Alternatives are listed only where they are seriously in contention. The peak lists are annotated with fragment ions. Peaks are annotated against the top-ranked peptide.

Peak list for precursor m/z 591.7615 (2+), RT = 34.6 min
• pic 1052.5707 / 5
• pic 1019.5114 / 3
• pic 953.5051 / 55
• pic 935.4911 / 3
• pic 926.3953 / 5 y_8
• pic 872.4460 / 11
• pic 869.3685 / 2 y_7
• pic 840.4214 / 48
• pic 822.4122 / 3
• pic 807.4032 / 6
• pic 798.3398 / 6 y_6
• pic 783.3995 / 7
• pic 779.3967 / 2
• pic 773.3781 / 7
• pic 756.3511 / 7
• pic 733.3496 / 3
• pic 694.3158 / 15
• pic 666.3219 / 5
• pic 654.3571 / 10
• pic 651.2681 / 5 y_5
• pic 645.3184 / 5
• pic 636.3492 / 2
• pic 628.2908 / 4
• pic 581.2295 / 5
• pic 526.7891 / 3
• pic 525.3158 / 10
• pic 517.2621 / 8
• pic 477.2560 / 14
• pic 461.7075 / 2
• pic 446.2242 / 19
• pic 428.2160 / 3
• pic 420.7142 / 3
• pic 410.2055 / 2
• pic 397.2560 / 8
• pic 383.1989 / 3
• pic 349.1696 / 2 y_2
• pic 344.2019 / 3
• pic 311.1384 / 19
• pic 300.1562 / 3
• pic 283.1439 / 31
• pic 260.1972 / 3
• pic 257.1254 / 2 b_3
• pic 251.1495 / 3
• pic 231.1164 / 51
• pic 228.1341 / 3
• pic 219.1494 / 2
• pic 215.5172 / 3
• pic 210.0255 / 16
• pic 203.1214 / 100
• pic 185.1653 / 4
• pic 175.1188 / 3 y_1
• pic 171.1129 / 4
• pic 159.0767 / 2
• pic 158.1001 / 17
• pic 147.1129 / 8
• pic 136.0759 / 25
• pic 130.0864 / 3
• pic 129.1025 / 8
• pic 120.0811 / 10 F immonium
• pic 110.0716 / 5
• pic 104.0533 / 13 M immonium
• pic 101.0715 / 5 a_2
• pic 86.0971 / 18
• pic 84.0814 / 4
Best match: AGQGAFGNMC[+71.0371]R
Reliability: weak, 40%
Could also be: other - weak, 60%
Observed mass: 1181.508 Da

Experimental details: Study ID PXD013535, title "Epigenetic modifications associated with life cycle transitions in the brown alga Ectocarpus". Derived from Ectocarpus siliculosus. Sample details: strain: Ec32; material: histones from isolated nuclei; extract: acid-extracted histones, SDS-PAGE gel band, protease digest. Digestion: trypsin. The peptide ions were fragmented by HCD; the mass spectrometer was Q Exactive HF-X.